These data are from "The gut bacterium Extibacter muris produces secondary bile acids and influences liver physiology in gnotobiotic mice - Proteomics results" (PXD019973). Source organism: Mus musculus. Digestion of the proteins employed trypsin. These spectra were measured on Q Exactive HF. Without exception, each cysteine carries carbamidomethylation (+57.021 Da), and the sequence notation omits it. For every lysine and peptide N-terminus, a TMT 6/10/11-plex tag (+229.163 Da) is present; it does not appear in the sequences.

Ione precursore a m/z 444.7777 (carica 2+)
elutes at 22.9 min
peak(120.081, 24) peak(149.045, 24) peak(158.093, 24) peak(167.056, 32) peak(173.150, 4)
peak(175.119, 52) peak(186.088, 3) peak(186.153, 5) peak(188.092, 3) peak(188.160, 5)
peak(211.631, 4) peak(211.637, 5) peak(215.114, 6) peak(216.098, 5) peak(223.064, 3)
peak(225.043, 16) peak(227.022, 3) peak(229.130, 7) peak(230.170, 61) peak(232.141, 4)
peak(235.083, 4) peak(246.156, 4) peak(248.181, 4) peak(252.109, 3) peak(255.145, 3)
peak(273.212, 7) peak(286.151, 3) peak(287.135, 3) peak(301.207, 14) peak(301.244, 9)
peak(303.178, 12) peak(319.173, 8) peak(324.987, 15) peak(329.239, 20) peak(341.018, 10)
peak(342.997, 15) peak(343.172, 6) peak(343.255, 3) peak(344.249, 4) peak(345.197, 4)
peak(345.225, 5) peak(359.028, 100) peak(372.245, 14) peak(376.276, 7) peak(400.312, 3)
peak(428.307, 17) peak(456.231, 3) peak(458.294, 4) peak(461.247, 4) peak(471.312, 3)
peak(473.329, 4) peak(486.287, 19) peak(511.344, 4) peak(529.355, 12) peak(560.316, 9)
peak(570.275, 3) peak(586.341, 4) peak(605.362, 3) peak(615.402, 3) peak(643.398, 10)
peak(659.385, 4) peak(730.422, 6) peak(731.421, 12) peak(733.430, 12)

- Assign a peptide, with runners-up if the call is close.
  - VLSGGAR (confidence 95%)

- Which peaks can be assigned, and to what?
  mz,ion
175.12,y1
246.16,y2
303.18,y3
560.32,y6
329.24,b1
529.36,b3
643.40,b5
158.09,y1-NH3
229.13,y2-NH3
286.15,y3-NH3
343.17,y4-NH3
215.11,y5-H2O^2
511.34,b3-H2O
301.24,a1
615.40,a5
186.09,internal GGA
230.17,cleaved tag

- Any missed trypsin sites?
  The peptide contains none.

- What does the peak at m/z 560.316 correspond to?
  m/z 560.316 corresponds to y6, i.e. the last 6 residues (LSGGAR), charge 1+.

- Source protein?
  Uncharacterized protein (Dlst, Q8BHN4), residues 22 to 28.

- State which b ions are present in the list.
  b1, b3 and b5.